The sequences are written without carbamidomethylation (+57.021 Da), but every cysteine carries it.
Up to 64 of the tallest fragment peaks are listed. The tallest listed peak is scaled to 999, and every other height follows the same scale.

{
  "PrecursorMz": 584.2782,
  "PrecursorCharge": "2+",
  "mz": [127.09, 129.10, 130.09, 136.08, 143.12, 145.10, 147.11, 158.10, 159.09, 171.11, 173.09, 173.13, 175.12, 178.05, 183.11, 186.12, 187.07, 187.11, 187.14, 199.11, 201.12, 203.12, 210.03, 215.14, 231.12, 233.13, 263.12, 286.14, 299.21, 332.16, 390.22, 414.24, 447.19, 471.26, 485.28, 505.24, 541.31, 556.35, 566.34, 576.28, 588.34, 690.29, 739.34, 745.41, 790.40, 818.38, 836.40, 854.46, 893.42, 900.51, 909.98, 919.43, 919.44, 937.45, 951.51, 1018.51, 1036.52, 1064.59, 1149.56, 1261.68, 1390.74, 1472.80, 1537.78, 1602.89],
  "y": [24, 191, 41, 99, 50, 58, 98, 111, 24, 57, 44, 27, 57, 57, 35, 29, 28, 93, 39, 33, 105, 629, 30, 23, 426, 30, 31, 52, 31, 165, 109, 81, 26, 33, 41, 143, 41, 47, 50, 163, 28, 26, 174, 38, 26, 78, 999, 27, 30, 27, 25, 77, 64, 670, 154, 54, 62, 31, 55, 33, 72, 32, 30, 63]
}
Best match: MVTPYAN[Deamidated]GWK
Est. probability: 99%
Error: -1.0 ppm | Intensity explained: 71% | Protein: RNA binding protein fox-1 homolog 2 (RBFOX2, O43251) | Location: 205-214 | Protein's organism: Homo sapiens | Measured neutral mass: 1166.542 Da
What each peak is:
129.10 → y1-H2O
130.09 → y1-NH3
136.08 → Y immonium
147.11 → y1
159.09 → W immonium
171.11 → int. TP-CO
173.13 → int. VT-CO
183.11 → int. VT-H2O
187.07 → int. AN[Deamidated]
199.11 → int. TP
201.12 → int. VT
203.12 → a2
231.12 → b2
332.16 → b3
390.22 → y3
447.19 → int. PYAN[Deamidated]
505.24 → y4
576.28 → y5
690.29 → int. PYAN[Deamidated]GW
739.34 → y6
836.40 → y7
919.43 → y8-H2O
937.45 → y8
1018.51 → y9-H2O
1036.52 → y9

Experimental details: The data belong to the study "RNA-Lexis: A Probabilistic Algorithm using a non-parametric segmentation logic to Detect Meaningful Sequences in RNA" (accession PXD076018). Sample from Homo sapiens. Peptides were produced with trypsin as the protease. Measurements were performed with Orbitrap Exploris 480 as the instrument. Peaks come from MaxQuant's processed lists, in which most multiply charged fragments are given as 1+.